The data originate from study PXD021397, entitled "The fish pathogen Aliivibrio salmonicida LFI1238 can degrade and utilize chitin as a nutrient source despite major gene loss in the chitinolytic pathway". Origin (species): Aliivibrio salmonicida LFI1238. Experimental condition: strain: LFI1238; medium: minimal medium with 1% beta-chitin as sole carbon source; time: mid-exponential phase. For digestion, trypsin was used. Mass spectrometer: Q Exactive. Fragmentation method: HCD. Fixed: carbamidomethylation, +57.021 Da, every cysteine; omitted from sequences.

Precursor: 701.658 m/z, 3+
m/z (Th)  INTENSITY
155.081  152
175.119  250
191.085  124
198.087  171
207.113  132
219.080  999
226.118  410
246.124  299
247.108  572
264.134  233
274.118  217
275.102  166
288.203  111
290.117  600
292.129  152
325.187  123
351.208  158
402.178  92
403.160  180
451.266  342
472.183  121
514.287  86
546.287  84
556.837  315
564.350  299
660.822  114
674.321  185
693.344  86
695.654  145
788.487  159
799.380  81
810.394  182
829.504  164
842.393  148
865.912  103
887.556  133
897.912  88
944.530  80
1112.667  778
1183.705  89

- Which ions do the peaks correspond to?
  175.119 is y1 +R, 288.203 is y2 +L, 451.266 is y3 +Y, 564.350 is y4 +I, 351.208 is y5^2 +H, 829.504 is y6 +K, 944.530 is y7 +D, 546.287 is y8^2 +M[Oxidation], 660.822 is y10^2 +ND, 842.393 is y13^2 +SFE, 292.129 is b2 +QY, 514.287 is y8-CH4SO^2, 810.394 is y13-CH4SO^2, 897.912 is y14-NH3^2, 274.118 is b2-H2O, 275.102 is b2-NH3, 402.178 is b3-H2O, 403.160 is b3-NH3, 264.134 is a2, 695.654 is precursor-H2O^3

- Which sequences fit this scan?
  {"QYQSFENDM[Oxidation]DKHIYLR": 0.99}
Probable second peptide in the scan: M[Oxidation]AAPQVSAEILKK (2+, m/z 701.39): 219.080 is b2, 290.117 is b3, 788.487 is y7, 887.556 is y8, 1112.667 is y10, 1183.705 is y11